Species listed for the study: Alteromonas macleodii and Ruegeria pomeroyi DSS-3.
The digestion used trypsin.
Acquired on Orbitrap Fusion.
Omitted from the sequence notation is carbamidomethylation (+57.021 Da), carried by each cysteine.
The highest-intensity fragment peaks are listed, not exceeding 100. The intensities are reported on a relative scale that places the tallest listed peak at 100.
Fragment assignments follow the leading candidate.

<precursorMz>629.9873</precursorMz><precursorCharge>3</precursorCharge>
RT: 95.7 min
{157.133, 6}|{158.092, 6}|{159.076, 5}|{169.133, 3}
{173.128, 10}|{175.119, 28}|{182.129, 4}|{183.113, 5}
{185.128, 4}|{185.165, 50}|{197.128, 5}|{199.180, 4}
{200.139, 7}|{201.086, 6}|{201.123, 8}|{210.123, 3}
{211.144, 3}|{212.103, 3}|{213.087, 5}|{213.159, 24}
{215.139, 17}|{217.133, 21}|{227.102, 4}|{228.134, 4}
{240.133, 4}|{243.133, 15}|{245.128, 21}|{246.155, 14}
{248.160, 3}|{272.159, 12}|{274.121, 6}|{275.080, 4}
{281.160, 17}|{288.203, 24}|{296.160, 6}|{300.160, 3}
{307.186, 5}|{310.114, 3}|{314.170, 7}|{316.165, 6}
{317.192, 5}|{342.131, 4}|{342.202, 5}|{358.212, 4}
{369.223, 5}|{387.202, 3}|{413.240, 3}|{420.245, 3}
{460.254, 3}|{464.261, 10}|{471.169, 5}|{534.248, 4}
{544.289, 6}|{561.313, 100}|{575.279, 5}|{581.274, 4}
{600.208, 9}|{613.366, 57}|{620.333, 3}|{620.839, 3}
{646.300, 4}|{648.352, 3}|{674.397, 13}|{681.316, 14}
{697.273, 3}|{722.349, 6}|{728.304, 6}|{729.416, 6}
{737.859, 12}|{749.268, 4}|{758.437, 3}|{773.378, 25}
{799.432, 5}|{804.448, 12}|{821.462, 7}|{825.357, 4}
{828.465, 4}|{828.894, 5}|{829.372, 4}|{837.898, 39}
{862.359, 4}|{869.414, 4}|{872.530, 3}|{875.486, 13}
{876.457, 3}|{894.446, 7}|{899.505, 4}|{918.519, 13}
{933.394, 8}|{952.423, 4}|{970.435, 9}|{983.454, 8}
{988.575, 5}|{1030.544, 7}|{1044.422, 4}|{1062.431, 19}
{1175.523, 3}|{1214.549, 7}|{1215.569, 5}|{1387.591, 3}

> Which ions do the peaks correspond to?
y1 +R	175.119
y2 +A	246.155
y3 +A	317.192
y4 +F	464.261
y5 +P	561.313
y5++	281.160
y6 +I	674.397
y7 +F	821.462
y8 +P	918.519
b2 +IE	243.133
b8	970.435
b9++ +P	534.248
b10 +F	1214.549
y1-NH3	158.092
y5-NH3	544.289
b8-H2O	952.423
a2	215.139
int. PFA	316.165
int. PDE	342.131
int. PFI	358.212
int. PFAA	387.202
int. PDEE	471.169

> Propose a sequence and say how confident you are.
IEKPDEEEPFIPFAAR (very strong, 99%)

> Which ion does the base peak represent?
The peak at m/z 561.313 belongs to y5, i.e. the last 5 residues (PFAAR), charge 1+.

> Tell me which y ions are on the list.
y1, y2, y3, y4, y5, y6, y7 and y8.

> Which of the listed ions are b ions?
b2, b8, b9 and b10.

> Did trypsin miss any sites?
Missed sites: 0.